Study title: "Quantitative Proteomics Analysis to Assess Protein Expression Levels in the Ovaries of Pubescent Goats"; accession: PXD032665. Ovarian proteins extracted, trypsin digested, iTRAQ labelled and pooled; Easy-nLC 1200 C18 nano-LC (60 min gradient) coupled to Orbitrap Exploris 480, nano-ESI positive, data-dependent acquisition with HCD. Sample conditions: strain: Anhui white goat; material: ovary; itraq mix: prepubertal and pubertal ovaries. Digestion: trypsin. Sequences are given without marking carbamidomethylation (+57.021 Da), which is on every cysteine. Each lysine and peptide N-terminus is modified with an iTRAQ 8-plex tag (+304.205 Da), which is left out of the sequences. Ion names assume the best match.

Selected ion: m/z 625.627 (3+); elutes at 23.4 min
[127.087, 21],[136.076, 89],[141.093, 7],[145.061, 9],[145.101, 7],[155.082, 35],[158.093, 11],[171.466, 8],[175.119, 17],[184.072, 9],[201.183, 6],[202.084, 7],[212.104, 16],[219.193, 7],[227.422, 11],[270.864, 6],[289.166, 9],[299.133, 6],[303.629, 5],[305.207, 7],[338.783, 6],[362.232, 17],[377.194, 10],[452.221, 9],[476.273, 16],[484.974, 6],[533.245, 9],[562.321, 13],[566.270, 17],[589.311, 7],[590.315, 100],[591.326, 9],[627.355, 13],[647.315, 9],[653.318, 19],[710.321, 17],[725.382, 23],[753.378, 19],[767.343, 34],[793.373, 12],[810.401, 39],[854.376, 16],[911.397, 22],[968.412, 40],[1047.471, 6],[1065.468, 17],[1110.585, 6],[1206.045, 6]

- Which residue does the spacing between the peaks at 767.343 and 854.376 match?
  The residue mass of serine (S) is 87.032, which matches the gap of 87.033.

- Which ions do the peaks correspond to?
  175.119 = y1 +R, 289.166 = y3 +GG, 452.221 = y4 +Y, 566.270 = y6 +GG, 710.321 = y8 +GS, 767.343 = y9 +G, 854.376 = y10 +S, 911.397 = y11 +G, 968.412 = y12 +G, 1065.468 = y13 +P, 533.245 = y13^2+, 362.232 = b1 +G, 476.273 = b3 +GG, 590.315 = b4 +N, 753.378 = b5 +Y, 810.401 = b6 +G, 158.093 = y1-NH3, 1047.471 = y13-H2O, 793.373 = b6-NH3, 562.321 = a4, 127.087 = int(GP-CO), 145.061 = int(GS), 155.082 = int(GP), 184.072 = int(GGS-H2O), 202.084 = int(GGS), 212.104 = int(GPG), 299.133 = int(PGGS), 136.076 = Y immonium

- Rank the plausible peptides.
  GGGNYGPGGSGGSGGYGGR
Match confidence: 99%
Other possibilities: none

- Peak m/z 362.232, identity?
  m/z 362.232 is identified as b1, representing the first residue (G), charge 1+.

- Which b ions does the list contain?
  b1, b3, b4, b5 and b6.

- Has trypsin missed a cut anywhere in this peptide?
  Missed cleavages: none.

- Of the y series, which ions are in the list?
  y1, y3, y4, y6, y8, y9, y10, y11, y12 and y13.